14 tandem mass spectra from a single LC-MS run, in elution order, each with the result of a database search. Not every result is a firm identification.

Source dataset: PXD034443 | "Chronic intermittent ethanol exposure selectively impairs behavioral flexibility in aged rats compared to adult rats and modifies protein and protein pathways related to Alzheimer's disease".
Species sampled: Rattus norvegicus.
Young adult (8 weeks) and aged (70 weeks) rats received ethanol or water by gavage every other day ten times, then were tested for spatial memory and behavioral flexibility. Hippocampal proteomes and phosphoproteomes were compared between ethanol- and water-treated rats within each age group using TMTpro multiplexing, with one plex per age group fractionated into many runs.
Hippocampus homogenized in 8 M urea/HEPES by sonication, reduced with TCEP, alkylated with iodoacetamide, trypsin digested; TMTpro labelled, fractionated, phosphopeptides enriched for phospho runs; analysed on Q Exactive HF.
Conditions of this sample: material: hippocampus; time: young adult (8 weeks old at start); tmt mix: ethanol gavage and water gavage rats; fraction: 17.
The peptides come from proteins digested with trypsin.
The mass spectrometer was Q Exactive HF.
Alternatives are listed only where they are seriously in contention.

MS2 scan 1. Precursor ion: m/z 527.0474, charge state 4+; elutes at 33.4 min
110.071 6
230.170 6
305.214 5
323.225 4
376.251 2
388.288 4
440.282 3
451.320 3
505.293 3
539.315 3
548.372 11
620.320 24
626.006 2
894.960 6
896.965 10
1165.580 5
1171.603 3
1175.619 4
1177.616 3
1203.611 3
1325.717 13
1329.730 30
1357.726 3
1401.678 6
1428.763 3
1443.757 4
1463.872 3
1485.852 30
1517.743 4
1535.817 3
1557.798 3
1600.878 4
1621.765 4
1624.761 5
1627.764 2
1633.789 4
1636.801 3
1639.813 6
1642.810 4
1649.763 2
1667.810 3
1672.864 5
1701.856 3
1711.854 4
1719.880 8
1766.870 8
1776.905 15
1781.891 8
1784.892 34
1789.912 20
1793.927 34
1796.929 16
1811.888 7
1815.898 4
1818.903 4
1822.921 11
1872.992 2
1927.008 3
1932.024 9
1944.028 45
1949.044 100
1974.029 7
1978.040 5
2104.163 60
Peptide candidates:
1. (tmtpro)-AEDGPAK(tmtpro)EEPK(tmtpro), carrying a sodium ion in place of a proton (+21.982 Da) at an undetermined site (40%)
Fragment annotation: y2 = 548.372; intact tag = 305.214; y9 = 1600.878; b2 = 505.293; b9 = 1557.798; b8 = 1428.763; y8 = 1463.872; y1 = 451.320; b1 = 376.251

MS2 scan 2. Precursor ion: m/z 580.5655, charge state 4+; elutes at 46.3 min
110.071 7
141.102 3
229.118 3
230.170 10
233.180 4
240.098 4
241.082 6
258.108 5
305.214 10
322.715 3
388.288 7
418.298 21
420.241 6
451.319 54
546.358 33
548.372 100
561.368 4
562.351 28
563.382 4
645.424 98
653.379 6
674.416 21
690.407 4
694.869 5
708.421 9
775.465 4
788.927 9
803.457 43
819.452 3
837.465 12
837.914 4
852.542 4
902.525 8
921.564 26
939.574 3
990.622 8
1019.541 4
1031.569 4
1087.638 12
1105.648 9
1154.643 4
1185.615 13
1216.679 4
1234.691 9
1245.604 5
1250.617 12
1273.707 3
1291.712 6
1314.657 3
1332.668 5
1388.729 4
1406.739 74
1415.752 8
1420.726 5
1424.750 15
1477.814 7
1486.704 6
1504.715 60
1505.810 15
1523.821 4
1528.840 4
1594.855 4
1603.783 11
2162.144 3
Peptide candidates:
1. (tmtpro)-DK(tmtpro)S(ph)PSEGDVAPPK(tmtpro) (95%)
Modifications: a TMTpro tag on the N-terminus, a TMTpro tag on K2, phosphorylation on S3 and a TMTpro tag on K13
Elemental formula: C80[13C]21H167N18[15N]6O34P
Monoisotopic mass: 2318.2341 Da
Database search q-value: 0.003
Order not shown by the fragments: P4-E6, G7-D8
Fragment annotation: y2 = 548.372; y3 = 645.424; b8-H3PO4 = 1406.739; b8 = 1504.715; y1 = 451.319; b3-H3PO4 = 921.564; b9-H3PO4 = 1505.810; b5-H2O = 1185.615; b9 = 1603.783; intact tag = 305.214; b6-H3PO4 = 1234.691; b5-H3PO4 = 1105.648; b10-H3PO4++ = 788.927; b7-H3PO4 = 1291.712; b1 = 420.241; b8-H2O = 1486.704; b6 = 1332.668; b10++ = 837.914; b2 = 852.542; b3 = 1019.541; b6-H2O = 1314.657

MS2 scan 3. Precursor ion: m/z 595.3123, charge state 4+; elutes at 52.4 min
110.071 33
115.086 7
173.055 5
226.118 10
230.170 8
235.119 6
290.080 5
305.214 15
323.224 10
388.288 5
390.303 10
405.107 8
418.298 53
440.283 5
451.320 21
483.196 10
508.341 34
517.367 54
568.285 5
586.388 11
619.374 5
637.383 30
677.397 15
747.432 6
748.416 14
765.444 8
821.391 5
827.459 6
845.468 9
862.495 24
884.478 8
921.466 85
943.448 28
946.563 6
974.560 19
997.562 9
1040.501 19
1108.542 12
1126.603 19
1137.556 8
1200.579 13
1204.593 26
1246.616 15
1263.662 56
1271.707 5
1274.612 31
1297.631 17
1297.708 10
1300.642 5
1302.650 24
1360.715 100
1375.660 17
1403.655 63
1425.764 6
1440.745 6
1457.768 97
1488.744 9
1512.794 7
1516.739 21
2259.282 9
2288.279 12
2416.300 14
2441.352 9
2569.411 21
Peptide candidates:
1. (tmtpro)-LVC(cam)EDPPHELPQEGK(tmtpro) and a sodium ion in place of a proton (+21.982 Da), position not fixed by the fragments (90%)
Taxon: Rattus norvegicus
Fragment annotation: y9 = 1360.715; y10 = 1457.768; b5 = 921.466; b9 = 1403.655; y8 = 1263.662; b2 = 517.367; b1 = 418.298; y2 = 508.341; imm. H = 110.071; y3 = 637.383; y5 = 862.495; b10 = 1516.739; y1 = 451.320; y7 = 1126.603; a9 = 1375.660; b3 = 677.397; intact tag = 305.214; y4-NH3 = 748.416; internal PQ = 226.118; internal PPHE(na) = 483.196; a1 = 390.303; a10 = 1488.744; y5-NH3 = 845.468; y4 = 765.444; internal C(cam)ED = 405.107; internal PH = 235.119; y4-H2O = 747.432; y10-NH3 = 1440.745; y3-H2O = 619.374; internal C(cam)E = 290.080

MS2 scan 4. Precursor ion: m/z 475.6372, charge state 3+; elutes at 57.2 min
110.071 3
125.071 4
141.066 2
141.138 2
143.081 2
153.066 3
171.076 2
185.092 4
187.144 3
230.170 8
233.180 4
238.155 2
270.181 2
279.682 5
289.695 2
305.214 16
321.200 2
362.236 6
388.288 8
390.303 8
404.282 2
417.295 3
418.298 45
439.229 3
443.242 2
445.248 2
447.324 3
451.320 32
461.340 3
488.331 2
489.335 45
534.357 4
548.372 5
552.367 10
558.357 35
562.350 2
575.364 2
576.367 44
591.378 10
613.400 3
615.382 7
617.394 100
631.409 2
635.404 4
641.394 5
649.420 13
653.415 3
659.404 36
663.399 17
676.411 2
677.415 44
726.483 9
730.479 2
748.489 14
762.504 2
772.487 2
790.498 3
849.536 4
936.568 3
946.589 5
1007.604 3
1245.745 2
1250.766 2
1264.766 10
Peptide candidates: unknown

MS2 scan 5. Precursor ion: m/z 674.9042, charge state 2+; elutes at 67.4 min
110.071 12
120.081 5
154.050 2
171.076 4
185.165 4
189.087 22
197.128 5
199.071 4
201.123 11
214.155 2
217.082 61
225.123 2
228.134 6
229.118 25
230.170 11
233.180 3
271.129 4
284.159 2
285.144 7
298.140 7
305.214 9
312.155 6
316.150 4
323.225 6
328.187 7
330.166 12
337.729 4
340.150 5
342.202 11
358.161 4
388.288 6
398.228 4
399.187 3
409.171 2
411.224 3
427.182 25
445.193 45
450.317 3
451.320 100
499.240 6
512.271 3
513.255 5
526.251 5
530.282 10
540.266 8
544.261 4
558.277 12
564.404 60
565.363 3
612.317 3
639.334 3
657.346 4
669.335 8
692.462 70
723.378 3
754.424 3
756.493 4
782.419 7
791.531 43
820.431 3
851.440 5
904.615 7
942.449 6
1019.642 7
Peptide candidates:
1. SEIDLVQIK(tmtpro) (99%)
Modifications: a TMTpro tag on K9
Elemental formula: C54[13C]7H106N12[15N]2O19
Monoisotopic mass: 1347.7934 Da
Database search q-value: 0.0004
Taxon: Rattus norvegicus
Order not shown by the fragments: S1-E2
Fragment annotation: y1 = 451.320; y3 = 692.462; b2 = 217.082; y2 = 564.404; b4 = 445.193; y4 = 791.531; b4-H2O = 427.182; internal ID = 229.118; a2 = 189.087; b5 = 558.277; b3 = 330.166; internal ID-CO = 201.123; internal IDL = 342.202; a5 = 530.282; intact tag = 305.214; b5-H2O = 540.266; internal DLV = 328.187; y6 = 1019.642; y5 = 904.615; internal VQ = 228.134; b3-H2O = 312.155; internal EID-H2O = 340.150; internal EID = 358.161; b6 = 657.346; b2-H2O = 199.071; b6-H2O = 639.334

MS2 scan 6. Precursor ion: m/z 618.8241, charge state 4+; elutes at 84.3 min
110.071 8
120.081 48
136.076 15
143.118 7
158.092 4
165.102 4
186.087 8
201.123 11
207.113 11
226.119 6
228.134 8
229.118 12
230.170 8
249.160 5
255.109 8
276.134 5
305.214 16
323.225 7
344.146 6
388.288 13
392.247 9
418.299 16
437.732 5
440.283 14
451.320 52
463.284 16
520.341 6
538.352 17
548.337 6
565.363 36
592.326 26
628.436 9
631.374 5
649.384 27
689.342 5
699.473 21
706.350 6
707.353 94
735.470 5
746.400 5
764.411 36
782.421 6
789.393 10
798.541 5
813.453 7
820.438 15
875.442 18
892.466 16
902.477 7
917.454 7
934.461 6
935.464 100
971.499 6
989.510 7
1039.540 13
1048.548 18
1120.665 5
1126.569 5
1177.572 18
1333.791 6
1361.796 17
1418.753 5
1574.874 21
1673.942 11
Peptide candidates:
1. (tmtpro)-SAEDLDLLNASFQDE(-h2o)SK(tmtpro) (80%)
2. (tmtpro)-SAEDLDLLNASFQDES(-h2o)K(tmtpro) (10%)
The peaks do not settle the modification site.
Taxon: Rattus norvegicus
Fragment annotation under the best match: b6 = 935.464; b4 = 707.353; y1 = 451.320; imm. F = 120.081; y4 = 764.411; y3 = 649.384; b3 = 592.326; b7 = 1048.548; y5-NH3 = 875.442; y2 = 538.352; intact tag = 305.214; b2 = 463.284; y5 = 892.466; b5 = 820.438; y6 = 1039.540; internal DL = 229.118; internal DL-CO = 201.123; b1 = 392.247; internal NA = 186.087; internal LN = 228.134; b6-H2O = 917.454; y2-H2O = 520.341; internal DLD = 344.146; y5-H2O++ = 437.732; b4-H2O = 689.342; y7 = 1126.569; y3-H2O = 631.374; y4-H2O = 746.400; internal FQ = 276.134; internal NA-CO = 158.092

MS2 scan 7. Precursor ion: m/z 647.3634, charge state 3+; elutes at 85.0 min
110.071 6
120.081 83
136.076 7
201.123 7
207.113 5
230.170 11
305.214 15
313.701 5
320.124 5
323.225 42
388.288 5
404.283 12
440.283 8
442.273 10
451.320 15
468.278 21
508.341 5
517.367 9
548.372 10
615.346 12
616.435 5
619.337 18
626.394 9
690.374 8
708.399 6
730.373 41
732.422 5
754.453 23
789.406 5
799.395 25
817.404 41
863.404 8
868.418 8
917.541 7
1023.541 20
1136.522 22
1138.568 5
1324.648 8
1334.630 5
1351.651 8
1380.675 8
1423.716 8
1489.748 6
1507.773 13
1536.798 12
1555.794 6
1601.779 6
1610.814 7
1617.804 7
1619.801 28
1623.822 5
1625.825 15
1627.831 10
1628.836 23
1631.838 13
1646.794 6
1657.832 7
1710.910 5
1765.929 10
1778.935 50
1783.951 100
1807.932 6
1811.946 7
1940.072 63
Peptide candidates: no reliable match

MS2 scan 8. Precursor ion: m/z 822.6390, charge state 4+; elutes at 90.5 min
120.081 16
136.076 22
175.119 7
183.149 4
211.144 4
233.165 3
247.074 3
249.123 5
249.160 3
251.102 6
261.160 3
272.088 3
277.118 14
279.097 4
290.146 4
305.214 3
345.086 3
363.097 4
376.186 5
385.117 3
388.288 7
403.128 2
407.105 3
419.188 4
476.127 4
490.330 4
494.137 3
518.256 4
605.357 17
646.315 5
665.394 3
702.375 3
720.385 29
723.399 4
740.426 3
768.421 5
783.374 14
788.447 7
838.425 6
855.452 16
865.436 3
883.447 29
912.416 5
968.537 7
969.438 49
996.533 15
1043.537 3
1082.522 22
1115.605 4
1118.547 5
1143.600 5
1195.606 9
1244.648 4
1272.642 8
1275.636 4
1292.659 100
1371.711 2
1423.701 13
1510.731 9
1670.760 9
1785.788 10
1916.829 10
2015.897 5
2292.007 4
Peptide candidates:
1. DGK(tmtpro)DYIFEVMDC(cam)SMPLIGEHQVEDR (99%)
Modifications: a TMTpro tag on K3 and carbamidomethylation on C12
Elemental formula: C135[13C]7H220N34[15N]2O47S3
Monoisotopic mass: 3286.5269 Da
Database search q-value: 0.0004
Taxon: Rattus norvegicus
Order not shown by the fragments: D1-K3
Fragment annotation: y11 = 1292.659; y8 = 969.438; b4 = 720.385; b5 = 883.447; imm. Y = 136.076; y9 = 1082.522; b3 = 605.357; a5 = 855.452; imm. F = 120.081; b6 = 996.533; y6 = 783.374; internal FE = 277.118; y12 = 1423.701; y15 = 1785.788; y16 = 1916.829; y14 = 1670.760; y10 = 1195.606; y13 = 1510.731; b8 = 1272.642; a6 = 968.537; y1 = 175.119; internal DY-CO = 251.102; y17 = 2015.897; internal FE-CO = 249.123; b7 = 1143.600; internal GK(tmtpro)DY = 768.421; y7 = 912.416; internal FEV = 376.186; y5 = 646.315; internal PL = 211.144; internal DY = 279.097; y2 = 290.146; a7 = 1115.605; y4 = 518.256; a8 = 1244.648; internal DC(cam)S = 363.097; internal GK(tmtpro) = 490.330; internal PL-CO = 183.149; y19 = 2292.007; y3 = 419.188; y11-NH3 = 1275.636; b5-H2O = 865.436; internal DC(cam)S-H2O = 345.086; intact tag = 305.214; internal IF = 261.160; internal MDC(cam)S = 494.137; internal IF-CO = 233.165; b4-H2O = 702.375; internal MDC(cam) = 407.105; internal MD = 247.074; b9 = 1371.711

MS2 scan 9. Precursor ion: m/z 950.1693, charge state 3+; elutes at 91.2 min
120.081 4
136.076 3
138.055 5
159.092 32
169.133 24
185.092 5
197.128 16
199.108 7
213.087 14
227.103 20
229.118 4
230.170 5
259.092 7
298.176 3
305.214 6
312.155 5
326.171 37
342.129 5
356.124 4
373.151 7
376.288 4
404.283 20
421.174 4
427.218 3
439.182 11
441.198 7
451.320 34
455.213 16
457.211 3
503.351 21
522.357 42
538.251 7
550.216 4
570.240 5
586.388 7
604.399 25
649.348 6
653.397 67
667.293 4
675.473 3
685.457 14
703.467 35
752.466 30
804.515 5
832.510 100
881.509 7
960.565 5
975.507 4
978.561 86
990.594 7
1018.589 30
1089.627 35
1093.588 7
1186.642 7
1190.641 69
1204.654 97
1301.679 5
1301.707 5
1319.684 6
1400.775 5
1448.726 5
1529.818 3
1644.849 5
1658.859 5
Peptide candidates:
1. (tmtpro)-VVTVEWADPVEEPDPEVMAK(tmtpro) (99%)
Modifications: a TMTpro tag on the N-terminus and a TMTpro tag on K20
Elemental formula: C116[13C]14H204N24[15N]4O40S
Monoisotopic mass: 2847.4861 Da
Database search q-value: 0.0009
Order not shown by the fragments: none
Fragment annotation: b5 = 832.510; b8 = 1204.654; y6 = 978.561; y8 = 1190.641; y3 = 653.397; y2 = 522.357; internal PVE = 326.171; b4 = 703.467; b7 = 1089.627; y1 = 451.320; imm. W = 159.092; b6 = 1018.589; y4 = 752.466; b3 = 604.399; internal PV-CO = 169.133; b2 = 503.351; internal EP = 227.103; b1 = 404.283; internal PV = 197.128; internal PVEE = 455.213; b4-H2O = 685.457; internal DP = 213.087; internal EPDP = 439.182; internal DPVE = 441.198; a6 = 990.594; internal PDPEV = 538.251; internal WAD = 373.151; y7 = 1093.588; b8-H2O = 1186.642; internal EP-CO = 199.108; internal EE = 259.092; b3-H2O = 586.388; y5 = 881.509; intact tag = 305.214; y9 = 1319.684; y12 = 1644.849; y10 = 1448.726; b12 = 1658.859; internal DP-CO = 185.092; b9 = 1301.707; a5 = 804.515; internal EPD = 342.129; internal DPV = 312.155; b10 = 1400.775; y9-H2O = 1301.679; a1 = 376.288; internal PVEEPD = 667.293; internal VE = 229.118; a4 = 675.473; internal PEVM = 457.211; b11 = 1529.818

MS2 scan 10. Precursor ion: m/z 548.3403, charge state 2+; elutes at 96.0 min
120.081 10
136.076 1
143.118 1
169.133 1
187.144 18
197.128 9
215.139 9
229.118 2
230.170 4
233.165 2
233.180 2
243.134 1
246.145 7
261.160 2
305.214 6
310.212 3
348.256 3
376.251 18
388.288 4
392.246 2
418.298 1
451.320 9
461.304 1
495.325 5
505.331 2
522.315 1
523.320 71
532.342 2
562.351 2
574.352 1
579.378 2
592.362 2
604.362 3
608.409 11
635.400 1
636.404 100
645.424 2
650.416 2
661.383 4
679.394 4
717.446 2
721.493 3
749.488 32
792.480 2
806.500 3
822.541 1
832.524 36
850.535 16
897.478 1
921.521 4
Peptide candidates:
1. (tmtpro)-AFIITIN (90%)
Modifications: a TMTpro tag on the N-terminus
Elemental formula: C46[13C]7H87N9[15N]2O13
Monoisotopic mass: 1094.6660 Da
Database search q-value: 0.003
Taxon: Rattus norvegicus
Order not shown by the fragments: I6-N7
Fragment annotation: b3 = 636.404; b2 = 523.320; b5-H2O = 832.524; b4 = 749.488; b1 = 376.251; internal IT-CO = 187.144; b5 = 850.535; a3 = 608.409; imm. F = 120.081; internal IT-H2O = 197.128; internal IT = 215.139; y2 = 246.145; intact tag = 305.214; a2 = 495.325; a4 = 721.493; a1 = 348.256; y2-NH3 = 229.118; internal FI-CO = 233.165; internal FI = 261.160; a5 = 822.541

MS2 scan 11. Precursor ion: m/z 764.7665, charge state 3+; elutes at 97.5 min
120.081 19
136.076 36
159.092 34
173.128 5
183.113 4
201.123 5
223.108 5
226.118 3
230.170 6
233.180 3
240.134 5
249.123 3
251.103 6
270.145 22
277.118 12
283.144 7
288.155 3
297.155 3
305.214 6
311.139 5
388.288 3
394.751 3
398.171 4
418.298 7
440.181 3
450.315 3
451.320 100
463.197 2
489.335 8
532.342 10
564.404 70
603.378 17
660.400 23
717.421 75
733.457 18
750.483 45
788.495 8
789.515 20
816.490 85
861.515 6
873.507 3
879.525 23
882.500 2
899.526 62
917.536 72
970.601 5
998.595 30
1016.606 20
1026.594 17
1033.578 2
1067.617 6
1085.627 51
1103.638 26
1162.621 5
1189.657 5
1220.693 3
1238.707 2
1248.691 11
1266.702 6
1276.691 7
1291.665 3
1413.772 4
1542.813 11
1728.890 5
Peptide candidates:
1. (tmtpro)-LNAGGVTVSYFEWLK(tmtpro) (99%)
Modifications: a TMTpro tag on the N-terminus and a TMTpro tag on K15
Elemental formula: C96[13C]14H168N20[15N]4O28
Monoisotopic mass: 2291.2811 Da
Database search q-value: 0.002
Taxon: Rattus norvegicus
Order not shown by the fragments: none
Fragment annotation: y1 = 451.320; b6 = 816.490; b5 = 717.421; b7 = 917.536; y2 = 564.404; b7-H2O = 899.526; b9-H2O = 1085.627; y3 = 750.483; imm. Y = 136.076; imm. W = 159.092; b8-H2O = 998.595; b9 = 1103.638; b4 = 660.400; y4 = 879.525; internal TVS-H2O = 270.145; b8 = 1016.606; imm. F = 120.081; y3-NH3 = 733.457; y5 = 1026.594; b3 = 603.378; internal FE = 277.118; b12 = 1542.813; b10-H2O = 1248.691; b2 = 532.342; a6 = 788.495; b1 = 418.298; internal YF-CO = 283.144; y7 = 1276.691; b10 = 1266.702; y4-H2O = 861.515; intact tag = 305.214; internal SY = 251.103; b13 = 1728.890; y6 = 1189.657; internal VT-CO = 173.128; internal SY-CO = 223.108; internal VT = 201.123; internal YF = 311.139; internal VT-H2O = 183.113; internal SYF = 398.171; b11 = 1413.772; internal TVS = 288.155; internal FE-CO = 249.123; internal YFE = 440.181; internal FEW = 463.197; a10 = 1238.707

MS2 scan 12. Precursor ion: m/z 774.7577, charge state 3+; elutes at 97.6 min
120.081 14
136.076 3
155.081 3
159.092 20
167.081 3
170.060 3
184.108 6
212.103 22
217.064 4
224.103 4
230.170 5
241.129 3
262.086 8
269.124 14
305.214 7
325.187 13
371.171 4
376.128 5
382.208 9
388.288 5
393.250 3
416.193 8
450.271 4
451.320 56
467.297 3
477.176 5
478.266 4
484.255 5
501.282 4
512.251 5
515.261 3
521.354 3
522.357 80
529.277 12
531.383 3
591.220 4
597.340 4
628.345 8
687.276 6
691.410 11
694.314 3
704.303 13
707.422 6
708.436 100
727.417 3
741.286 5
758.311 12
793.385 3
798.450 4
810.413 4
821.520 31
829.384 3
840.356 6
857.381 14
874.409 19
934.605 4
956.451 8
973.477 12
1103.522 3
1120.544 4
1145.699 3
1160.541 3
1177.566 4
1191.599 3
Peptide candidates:
1. M(ox)NNTNLAVVFGPNLLWAK(tmtpro) (98%)
Modifications: oxidation on M1 and a TMTpro tag on K18
Elemental formula: C100[13C]7H169N25[15N]2O28S
Monoisotopic mass: 2321.2527 Da
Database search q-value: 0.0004
Taxon: Rattus norvegicus
Order not shown by the fragments: M1-N2, A7-V8, P12-N13
Fragment annotation: y3 = 708.436; y2 = 522.357; y1 = 451.320; y4 = 821.520; internal PN = 212.103; imm. W = 159.092; b8 = 874.409; internal GPN = 269.124; b8-NH3 = 857.381; imm. F = 120.081; internal PNL = 325.187; b6 = 704.303; b9 = 973.477; b7-NH3 = 758.311; y3-NH3 = 691.410; internal GPNL = 382.208; b9-NH3 = 956.451; internal FGPN = 416.193; b2 = 262.086; intact tag = 305.214; internal PN-CO = 184.108; b6-NH3 = 687.276; b4 = 477.176; b3 = 376.128; b10 = 1120.544; b5 = 591.220; y5 = 934.605; b11 = 1177.566; b8-CH4SO = 810.413; b11-NH3 = 1160.541; internal GP = 155.081; b10-NH3 = 1103.522; y7 = 1145.699

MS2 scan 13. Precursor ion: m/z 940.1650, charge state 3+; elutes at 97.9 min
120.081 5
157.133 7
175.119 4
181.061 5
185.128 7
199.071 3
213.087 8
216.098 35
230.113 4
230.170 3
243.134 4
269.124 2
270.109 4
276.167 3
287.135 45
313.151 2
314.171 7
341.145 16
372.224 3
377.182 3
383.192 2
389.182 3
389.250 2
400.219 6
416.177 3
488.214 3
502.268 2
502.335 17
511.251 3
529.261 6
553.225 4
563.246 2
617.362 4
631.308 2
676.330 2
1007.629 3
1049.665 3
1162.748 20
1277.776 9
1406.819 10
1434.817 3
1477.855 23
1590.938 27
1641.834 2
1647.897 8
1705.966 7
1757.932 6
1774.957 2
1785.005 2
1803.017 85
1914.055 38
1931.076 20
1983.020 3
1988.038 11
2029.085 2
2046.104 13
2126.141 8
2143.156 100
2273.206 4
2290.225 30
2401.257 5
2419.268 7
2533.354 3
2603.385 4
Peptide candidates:
1. SQALEFPDQPDIAEDLK(tmtpro)DLITR (99%)
Modifications: a TMTpro tag on K17
Elemental formula: C118[13C]7H201N29[15N]2O42
Monoisotopic mass: 2817.4721 Da
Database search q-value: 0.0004
Taxon: Rattus norvegicus
Order not shown by the fragments: S1-Q2
Fragment annotation: y16 = 2143.156; y13 = 1803.017; b3 = 287.135; y14-NH3 = 1914.055; b2 = 216.098; y17 = 2290.225; y11 = 1590.938; y10 = 1477.855; y7 = 1162.748; y14 = 1931.076; y4 = 502.335; internal PDQ = 341.145; y15 = 2046.104; y9 = 1406.819; y8 = 1277.776; y16-NH3 = 2126.141; internal PD = 213.087; internal AL = 185.128; internal ALE = 314.171; internal AL-CO = 157.133; y18 = 2419.268; y12 = 1705.966; b4 = 400.219; b5 = 529.261; imm. F = 120.081; y18-H2O = 2401.257; y17-NH3 = 2273.206; internal LE = 243.134; y1 = 175.119; y5 = 617.362; internal PDQPD = 553.225; b3-NH3 = 270.109; y20 = 2603.385; internal FPDQ = 488.214; y6 = 1049.665; y2 = 276.167; y3-NH3 = 372.224; b2-NH3 = 199.071; b5-H2O = 511.251; b3-H2O = 269.124; y3 = 389.250; y15-NH3 = 2029.085; b4-NH3 = 383.192; b6 = 676.330; y13-H2O = 1785.005

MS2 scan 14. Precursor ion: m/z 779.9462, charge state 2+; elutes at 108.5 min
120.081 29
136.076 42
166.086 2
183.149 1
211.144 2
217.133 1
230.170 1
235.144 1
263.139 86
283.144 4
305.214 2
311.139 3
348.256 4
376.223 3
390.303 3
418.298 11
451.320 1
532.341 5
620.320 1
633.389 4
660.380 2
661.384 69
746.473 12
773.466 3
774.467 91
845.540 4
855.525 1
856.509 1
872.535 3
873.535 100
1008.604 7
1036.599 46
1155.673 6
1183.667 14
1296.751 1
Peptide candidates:
1. (tmtpro)-INEIVYFLPF (99%)
Modifications: a TMTpro tag on the N-terminus
Elemental formula: C72[13C]7H116N12[15N]2O18
Monoisotopic mass: 1557.8768 Da
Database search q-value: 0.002
Order not shown by the fragments: none
Fragment annotation: b5 = 873.535; b4 = 774.467; y2 = 263.139; b3 = 661.384; b6 = 1036.599; imm. Y = 136.076; imm. F = 120.081; b7 = 1183.667; a4 = 746.473; b1 = 418.298; a6 = 1008.604; a7 = 1155.673; b2 = 532.341; internal YF-CO = 283.144; a5 = 845.540; a3 = 633.389; y3 = 376.223; a1 = 390.303; internal YF = 311.139; intact tag = 305.214; internal LP = 211.144; y1 = 166.086; b8 = 1296.751; internal LP-CO = 183.149; b5-NH3 = 856.509; b5-H2O = 855.525